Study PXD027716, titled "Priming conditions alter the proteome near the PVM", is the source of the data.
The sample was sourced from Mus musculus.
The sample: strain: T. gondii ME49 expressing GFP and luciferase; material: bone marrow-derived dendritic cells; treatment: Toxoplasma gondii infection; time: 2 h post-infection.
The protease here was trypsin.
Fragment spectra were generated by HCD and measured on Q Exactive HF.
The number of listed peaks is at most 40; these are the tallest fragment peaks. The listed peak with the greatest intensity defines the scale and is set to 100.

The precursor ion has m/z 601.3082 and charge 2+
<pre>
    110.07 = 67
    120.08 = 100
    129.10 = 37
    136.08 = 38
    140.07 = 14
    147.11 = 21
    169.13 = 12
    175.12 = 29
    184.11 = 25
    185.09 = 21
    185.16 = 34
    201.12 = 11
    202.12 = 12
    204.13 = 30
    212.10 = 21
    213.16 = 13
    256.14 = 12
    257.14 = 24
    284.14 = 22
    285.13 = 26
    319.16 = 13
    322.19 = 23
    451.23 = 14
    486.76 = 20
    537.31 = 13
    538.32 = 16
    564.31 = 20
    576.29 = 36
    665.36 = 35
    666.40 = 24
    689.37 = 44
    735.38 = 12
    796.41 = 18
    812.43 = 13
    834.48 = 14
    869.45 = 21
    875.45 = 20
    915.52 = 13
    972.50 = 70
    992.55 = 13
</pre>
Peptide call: QTPWLWNTR 99%
Modifications: none | Calculated monoisotopic mass: 1200.6040 Da | Matched intensity: 25% | Cleavages seen: 5 of 8 | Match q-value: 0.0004 | From protein: Ceramide synthase 6 (Cers6, Q8C172) | Residues: 155-163 | Organism: Mus musculus | Neutral mass: 1200.602 Da | Residues whose order the peaks leave open: Q1-T2, W6-T8
Assigned peaks: y7+ = 972.50; y5+ = 689.37; y4+ = 576.29; y1+ = 175.12; b2-H2O+ = 212.10; y6+ = 875.45; y7++ = 486.76; a2+ = 202.12
Likely interfering peptide: LVARPEPATGFTLEFR/3 at m/z 602.00, with b2+ = 213.16; y2+ = 322.19; y3+ = 451.23; y4+ = 564.31; y5+ = 665.36; b6+ = 666.40; y6+ = 812.43; b8+ = 834.48; y7+ = 869.45; b10+ = 992.55